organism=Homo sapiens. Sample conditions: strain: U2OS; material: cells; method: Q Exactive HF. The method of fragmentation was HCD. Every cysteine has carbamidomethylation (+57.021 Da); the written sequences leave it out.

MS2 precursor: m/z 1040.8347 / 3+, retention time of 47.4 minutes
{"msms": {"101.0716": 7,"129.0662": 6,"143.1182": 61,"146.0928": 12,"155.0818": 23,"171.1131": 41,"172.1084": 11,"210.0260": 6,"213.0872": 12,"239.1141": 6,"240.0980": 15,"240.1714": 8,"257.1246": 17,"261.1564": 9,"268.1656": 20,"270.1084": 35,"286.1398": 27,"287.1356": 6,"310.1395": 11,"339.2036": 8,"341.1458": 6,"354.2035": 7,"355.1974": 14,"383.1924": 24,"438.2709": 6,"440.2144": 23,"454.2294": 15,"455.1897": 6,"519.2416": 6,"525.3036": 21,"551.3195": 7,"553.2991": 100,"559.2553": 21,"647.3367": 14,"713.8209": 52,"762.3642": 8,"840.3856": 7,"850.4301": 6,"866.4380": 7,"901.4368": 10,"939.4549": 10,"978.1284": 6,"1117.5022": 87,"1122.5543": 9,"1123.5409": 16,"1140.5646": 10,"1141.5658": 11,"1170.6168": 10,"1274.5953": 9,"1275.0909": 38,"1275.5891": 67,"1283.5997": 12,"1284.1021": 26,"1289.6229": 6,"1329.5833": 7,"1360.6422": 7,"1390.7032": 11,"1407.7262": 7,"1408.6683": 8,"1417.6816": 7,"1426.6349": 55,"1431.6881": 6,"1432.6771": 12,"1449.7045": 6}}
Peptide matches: {"CPSKAVDPGLPSVKQEPPDPEEDKEENK at M+1": 0.85}
PTMs: only the fixed ones; Molecular formula: C132H211N35O50S; Bonds covered: 8 of 27; From protein: Methyl-CpG-binding domain protein 1 (MBD1, Q9UIS9); Species: Homo sapiens; Precursor neutral mass: 3119.482 Da (M+1 peak)
Peak identities: immonium Q (101.07), y2+ (261.16), internal PGL (268.17), internal DPG (270.11), internal AVD (286.14), internal PPD (310.14), internal GLPS (355.20), internal AVDP (383.19), y4+ (519.24), internal PGLPSV (551.32), y9++ (559.26), y5+ (647.34), y12++ (713.82), y6+ (762.36), y9+ (1117.50), b11+ (1122.55), y11+ (1329.58), y12+ (1426.63)